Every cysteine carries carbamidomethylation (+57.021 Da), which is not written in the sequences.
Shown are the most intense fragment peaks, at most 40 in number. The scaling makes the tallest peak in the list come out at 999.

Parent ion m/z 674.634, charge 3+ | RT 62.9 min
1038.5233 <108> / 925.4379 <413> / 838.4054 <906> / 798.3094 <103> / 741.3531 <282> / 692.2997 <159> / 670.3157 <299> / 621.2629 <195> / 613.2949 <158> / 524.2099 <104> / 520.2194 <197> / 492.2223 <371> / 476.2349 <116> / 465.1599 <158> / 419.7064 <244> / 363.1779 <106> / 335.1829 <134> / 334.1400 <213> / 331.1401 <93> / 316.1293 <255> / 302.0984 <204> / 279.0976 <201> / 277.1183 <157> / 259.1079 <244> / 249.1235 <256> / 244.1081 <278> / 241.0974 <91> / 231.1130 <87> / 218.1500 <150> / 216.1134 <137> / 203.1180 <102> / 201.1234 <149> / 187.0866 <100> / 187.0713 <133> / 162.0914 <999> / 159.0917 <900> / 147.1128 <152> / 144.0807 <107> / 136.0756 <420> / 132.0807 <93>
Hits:
#1 (ac)-FSGWYDADLSPAGHEEAK (prob. 99%)
Calculated mass: 2020.8803 Da | Matched intensity: 90% | Bonds covered: 13 of 17 | Protein match: Phosphoglycerate mutase 1 (PGAM1, P18669) | Position in protein: 22-39 | Measured neutral mass: 2020.880 Da | Residues whose order the peaks leave open: F1-S2, Y5-D6, A7-D8
Peaks accounted for:
136.08	Imm-Y
147.11	y(1)
159.09	Imm-W
162.09	a(1)
187.07	int. DA
201.12	y(2)-NH3
216.11	int. GW-CO
218.15	y(2)
244.11	int. GW
249.12	a(2)
259.11	b(2)-H2O
277.12	b(2)
279.10	int. YD
302.10	int. DAD
316.13	b(3)-H2O
331.14	int. SGW
334.14	b(3)
363.18	int. PAGH
419.71	y(8)++
465.16	int. YDAD
476.23	y(4)
492.22	a(4)
520.22	b(4)
613.29	y(5)
621.26	int. PAGHEE
670.32	y(6)
741.35	y(7)
798.31	b(6)
838.41	y(8)
925.44	y(9)
1038.52	y(10)

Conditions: Material from Homo sapiens was analysed. Sample conditions: clinical group: histologically normal; time: fetal; material: heart; extract: SDS-PAGE gel protein fractionation; method: gel fractionation, LTQ Orbitrap Velos; fraction: 20. enzyme=trypsin. For these spectra the fragmentation method was HCD.